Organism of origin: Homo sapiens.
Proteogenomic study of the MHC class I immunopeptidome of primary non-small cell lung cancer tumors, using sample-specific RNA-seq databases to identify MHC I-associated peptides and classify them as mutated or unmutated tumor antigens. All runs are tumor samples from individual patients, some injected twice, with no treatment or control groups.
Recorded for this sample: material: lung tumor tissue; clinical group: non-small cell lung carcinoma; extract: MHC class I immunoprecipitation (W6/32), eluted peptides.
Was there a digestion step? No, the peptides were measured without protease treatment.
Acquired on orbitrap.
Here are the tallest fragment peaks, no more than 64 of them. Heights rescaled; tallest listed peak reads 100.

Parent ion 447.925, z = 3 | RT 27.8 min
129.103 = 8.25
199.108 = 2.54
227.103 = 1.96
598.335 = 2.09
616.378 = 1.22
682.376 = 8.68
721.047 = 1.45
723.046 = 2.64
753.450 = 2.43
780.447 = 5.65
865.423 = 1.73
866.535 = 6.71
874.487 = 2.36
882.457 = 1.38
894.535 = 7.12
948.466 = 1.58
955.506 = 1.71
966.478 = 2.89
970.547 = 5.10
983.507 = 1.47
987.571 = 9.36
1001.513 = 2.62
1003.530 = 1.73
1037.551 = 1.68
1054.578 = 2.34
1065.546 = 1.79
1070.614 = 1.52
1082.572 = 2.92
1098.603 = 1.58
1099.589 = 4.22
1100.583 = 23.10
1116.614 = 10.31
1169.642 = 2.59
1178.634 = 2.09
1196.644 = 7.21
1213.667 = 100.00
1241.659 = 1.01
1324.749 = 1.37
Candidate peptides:
1. KPESQRQRTVL (0.90)
Chemical formula: C56H100N20O18
Calculated mass: 1340.7524 Da
Bond coverage: 4 of 10
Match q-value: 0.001
Taxon: Homo sapiens
Measured neutral mass: 1340.753 Da
Order taken from the database: S4-R6, Q7-L11
Fragment annotation: int(PE-CO) (199.108); int(PE) (227.103); y10-H2O^2 (598.335); y5 (616.378); y8-NH3 (970.547); y8 (987.571); y9-H2O (1098.603); y9-NH3 (1099.589); y9 (1116.614); y10-NH3 (1196.644); y10 (1213.667)